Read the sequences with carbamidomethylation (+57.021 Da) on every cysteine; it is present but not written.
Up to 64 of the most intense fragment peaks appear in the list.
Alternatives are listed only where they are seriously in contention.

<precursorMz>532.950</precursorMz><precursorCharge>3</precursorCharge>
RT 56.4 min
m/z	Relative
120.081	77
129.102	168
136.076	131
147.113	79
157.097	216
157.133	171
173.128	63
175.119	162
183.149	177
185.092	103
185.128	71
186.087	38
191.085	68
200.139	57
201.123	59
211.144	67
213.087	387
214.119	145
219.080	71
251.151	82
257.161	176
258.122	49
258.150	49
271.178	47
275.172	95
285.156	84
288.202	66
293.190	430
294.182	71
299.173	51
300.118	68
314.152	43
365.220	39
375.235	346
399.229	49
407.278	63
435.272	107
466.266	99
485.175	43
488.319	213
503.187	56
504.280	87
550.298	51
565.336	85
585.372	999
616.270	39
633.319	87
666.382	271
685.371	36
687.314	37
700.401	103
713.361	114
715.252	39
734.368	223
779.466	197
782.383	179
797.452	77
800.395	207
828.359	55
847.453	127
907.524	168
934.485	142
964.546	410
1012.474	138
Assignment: AILHN(deam)YSPDPITVR
Posterior probability: 99%
Calculated monoisotopic mass: 1595.8308 Da; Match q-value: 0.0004; Taxon: Dicentrarchus labrax; Observed mass: 1595.828 Da
Marked peaks:
m/z 585.372: y5
m/z 293.190: y5²⁺
m/z 213.087: internal PD
m/z 375.235: y3
m/z 157.097: internal SP-CO
m/z 488.319: y4
m/z 800.395: b7
m/z 782.383: b7-H2O
m/z 183.149: internal PI-CO
m/z 257.161: y2-NH3
m/z 157.133: a2
m/z 175.119: y1
m/z 1012.474: b9
m/z 136.076: immonium Y
m/z 713.361: b6
m/z 435.272: b4
m/z 185.092: internal SP
m/z 700.401: y6
m/z 251.151: internal LH
m/z 797.452: y7
m/z 185.128: b2
m/z 300.118: internal SPD
m/z 211.144: internal PI
m/z 173.128: internal TV-CO
m/z 407.278: a4
m/z 201.123: internal TV
m/z 503.187: internal HN(deam)YS
m/z 550.298: b5
m/z 399.229: y7²⁺
m/z 685.371: a6

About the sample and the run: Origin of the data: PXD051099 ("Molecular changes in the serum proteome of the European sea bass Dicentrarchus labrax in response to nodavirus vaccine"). The sample material stems from Dicentrarchus labrax. Sample conditions: material: blood serum. Proteins were subjected to digestion with trypsin. Spectrometer: Orbitrap Exploris 480.